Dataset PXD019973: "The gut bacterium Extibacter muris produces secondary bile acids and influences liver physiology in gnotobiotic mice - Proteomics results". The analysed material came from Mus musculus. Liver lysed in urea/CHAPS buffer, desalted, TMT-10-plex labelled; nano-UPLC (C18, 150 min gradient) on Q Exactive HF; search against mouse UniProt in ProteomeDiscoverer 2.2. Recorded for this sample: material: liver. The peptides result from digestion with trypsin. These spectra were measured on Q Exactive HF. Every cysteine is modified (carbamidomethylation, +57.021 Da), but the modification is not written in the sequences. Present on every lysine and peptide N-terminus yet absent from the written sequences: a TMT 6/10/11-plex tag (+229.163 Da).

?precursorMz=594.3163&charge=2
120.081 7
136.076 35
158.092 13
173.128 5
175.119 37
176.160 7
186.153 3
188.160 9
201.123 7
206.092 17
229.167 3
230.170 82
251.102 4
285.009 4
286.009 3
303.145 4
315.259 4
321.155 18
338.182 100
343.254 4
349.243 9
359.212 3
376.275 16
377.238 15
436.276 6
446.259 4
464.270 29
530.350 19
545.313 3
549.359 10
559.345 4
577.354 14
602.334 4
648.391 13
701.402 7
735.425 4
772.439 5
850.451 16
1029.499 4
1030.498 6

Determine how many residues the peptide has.
It contains 8 residues.

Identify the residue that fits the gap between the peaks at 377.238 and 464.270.
Observed 87.032, residue mass 87.032, matched to serine (S).

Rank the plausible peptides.
1. FSIASDYR: 0.99

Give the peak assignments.
338.182  y2
230.170  whole tag
175.119  y1
136.076  Y immonium
464.270  b2
321.155  y2-17
850.451  b6
377.238  b1
577.354  b3
158.092  y1-17
648.391  b4
549.359  a3
349.243  a1
120.081  F immonium
201.123  internal-SI
436.276  a2
173.128  internal-SI-28
559.345  b3-18
446.259  b2-18
735.425  b5

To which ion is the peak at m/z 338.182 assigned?
m/z 338.182 = y2; the last 2 residues (YR), charge 1+.

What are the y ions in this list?
y1 and y2.